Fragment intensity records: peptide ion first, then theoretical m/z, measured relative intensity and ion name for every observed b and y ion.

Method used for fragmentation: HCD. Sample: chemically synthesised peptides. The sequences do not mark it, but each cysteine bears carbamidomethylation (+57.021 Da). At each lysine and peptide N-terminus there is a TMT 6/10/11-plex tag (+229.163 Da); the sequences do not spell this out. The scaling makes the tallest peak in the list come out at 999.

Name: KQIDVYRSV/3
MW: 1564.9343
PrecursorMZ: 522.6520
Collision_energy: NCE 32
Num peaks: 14
205.12 140 y2
294.22 180 b1 2+
358.25 190 b2 2+
361.22 10 y3
414.79 150 b3 2+
472.30 999 b4 2+
521.84 360 b5 2+
524.28 70 y4
587.43 10 b1
603.37 170 b6 2+
623.35 270 y5
738.38 90 y6
851.46 30 y7
979.52 50 y8

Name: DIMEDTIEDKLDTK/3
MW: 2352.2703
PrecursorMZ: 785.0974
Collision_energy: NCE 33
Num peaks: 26
345.20 460 b1
376.28 130 y1
458.28 270 b2
477.32 709 y2
531.85 999 y5 2+
592.35 180 y3
653.88 130 y7 2+
705.43 90 y4
710.43 80 y8 2+
718.36 140 b4
760.95 430 y9 2+
818.46 110 y10 2+
824.93 130 b10 2+
833.39 450 b5
881.47 120 b11 2+
882.99 90 y11 2+
934.44 120 b6
938.98 559 b12 2+
948.51 200 y12 2+
989.51 40 b13 2+
1005.05 170 y13 2+
1047.52 50 b7
1176.57 80 b8
1177.72 10 y6
1291.59 270 b9
1306.76 40 y7

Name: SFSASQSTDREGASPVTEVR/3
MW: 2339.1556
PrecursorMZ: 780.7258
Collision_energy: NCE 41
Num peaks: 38
175.12 909 y1
274.19 999 y2
317.20 280 b1
350.70 30 y6 2+
403.23 50 y3
464.27 150 b2
504.28 110 y4
551.30 290 b3
600.82 380 y11 2+
603.35 40 y5
622.34 370 b4
648.82 70 b10 2+
658.33 40 y12 2+
700.40 270 y6
709.37 240 b5
713.34 40 b11 2+
741.85 70 b12 2+
752.37 30 y14 2+
777.37 160 b13 2+
787.43 150 y7
816.40 30 y15 2+
820.89 370 b14 2+
837.43 160 b6
858.47 90 y8
859.92 30 y16 2+
869.42 60 b15 2+
895.44 50 y17 2+
915.49 310 y9
918.95 80 b16 2+
924.46 70 b7
938.95 70 y18 2+
969.47 60 b17 2+
1012.49 100 y19 2+
1025.51 60 b8
1033.99 80 b18 2+
1044.53 220 y10
1083.53 120 b19 2+
1140.54 140 b9

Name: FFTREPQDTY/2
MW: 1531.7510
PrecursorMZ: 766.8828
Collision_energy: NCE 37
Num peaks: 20
182.08 110 y1
283.13 70 y2
377.24 270 b1
455.75 130 b5 2+
504.28 40 b6 2+
524.31 190 b2
526.21 10 y4
568.31 130 b7 2+
623.27 110 y5
625.35 160 b3
625.82 999 b8 2+
676.35 60 b9 2+
781.46 40 b4
908.41 30 y7
910.50 30 b5
1007.55 10 b6
1009.46 40 y8
1135.61 10 b7
1156.53 110 y9
1250.64 20 b8

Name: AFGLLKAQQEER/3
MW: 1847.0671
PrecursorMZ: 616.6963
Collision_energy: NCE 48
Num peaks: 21
175.12 999 y1
301.21 649 b1
304.16 649 y2
433.20 60 y3
448.28 260 b2
505.30 689 b3
544.87 310 b6 2+
559.31 10 y7 2+
561.26 60 y4
580.38 100 b7 2+
615.85 20 y8 2+
618.38 519 b4
644.41 60 b8 2+
689.32 50 y5
708.44 20 b9 2+
731.47 180 b5
760.36 160 y6
774.44 30 y11 2+
1117.62 30 y7
1230.70 10 y8
1400.81 20 y10

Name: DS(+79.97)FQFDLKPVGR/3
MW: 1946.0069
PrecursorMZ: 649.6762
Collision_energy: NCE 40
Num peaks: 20
175.12 270 y1
232.14 60 y2
331.21 30 y3
345.20 350 b1
393.26 70 y5 2+
428.26 360 y4
449.81 999 y6 2+
507.32 70 y7 2+
512.20 40 b2
580.85 60 y8 2+
644.88 70 y9 2+
718.42 130 y10 2+
760.38 40 b8 2+
785.52 30 y5
787.32 30 b4
898.60 40 y6
1013.63 30 y7
1049.42 40 b6
1160.70 30 y8
1288.76 10 y9

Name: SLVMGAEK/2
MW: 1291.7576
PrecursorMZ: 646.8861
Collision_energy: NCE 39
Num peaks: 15
317.20 849 b1
376.28 949 y1
430.29 989 b2
432.25 50 y6 2+
505.32 270 y2
529.35 999 b3
576.36 180 y3
633.38 779 y4
660.40 340 b4
717.42 290 b5
764.42 679 y5
788.45 240 b6
863.49 410 y6
917.50 200 b7
976.57 130 y7

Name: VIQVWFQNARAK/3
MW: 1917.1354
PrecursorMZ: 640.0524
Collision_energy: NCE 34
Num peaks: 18
329.24 999 b1
337.73 210 y4 2+
376.28 470 y1
394.75 80 y5 2+
442.32 400 b2
447.31 470 y2
458.78 70 y6 2+
532.31 160 y7 2+
570.38 480 b3
625.35 360 y8 2+
669.45 689 b4
674.89 240 y9 2+
736.42 110 b10 2+
738.92 350 y10 2+
795.46 719 y11 2+
855.53 320 b5
1002.60 100 b6
1063.62 80 y7

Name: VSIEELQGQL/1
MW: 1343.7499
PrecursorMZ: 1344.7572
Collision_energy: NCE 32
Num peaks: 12
260.16 10 y2
317.18 10 y3
329.24 280 b1
416.27 320 b2
445.24 20 y4
529.35 250 b3
658.40 509 b4
787.44 999 b5
900.52 589 b6
1028.58 470 b7
1085.60 180 b8
1213.66 210 b9

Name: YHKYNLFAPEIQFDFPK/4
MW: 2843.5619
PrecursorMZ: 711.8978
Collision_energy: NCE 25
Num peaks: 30
237.17 230 y2 2+
310.70 90 y3 2+
376.28 100 y1
441.75 30 y5 2+
473.33 999 y2
475.61 10 b7 3+
499.29 50 b8 3+
505.78 20 y6 2+
525.81 10 b4 2+
574.65 190 b10 3+
612.35 110 b11 3+
620.40 210 y3
639.37 40 b6 2+
655.03 320 b12 3+
675.37 20 y9 2+
704.06 60 b13 3+
712.91 130 b7 2+
735.42 270 y4
742.40 430 b14 3+
748.43 639 b8 2+
791.42 20 b15 3+
796.95 10 b9 2+
861.47 480 b10 2+
882.49 230 y5
918.02 400 b11 2+
982.05 360 b12 2+
1010.55 30 y6
1055.58 30 b13 2+
1113.09 260 b14 2+
1186.63 80 b15 2+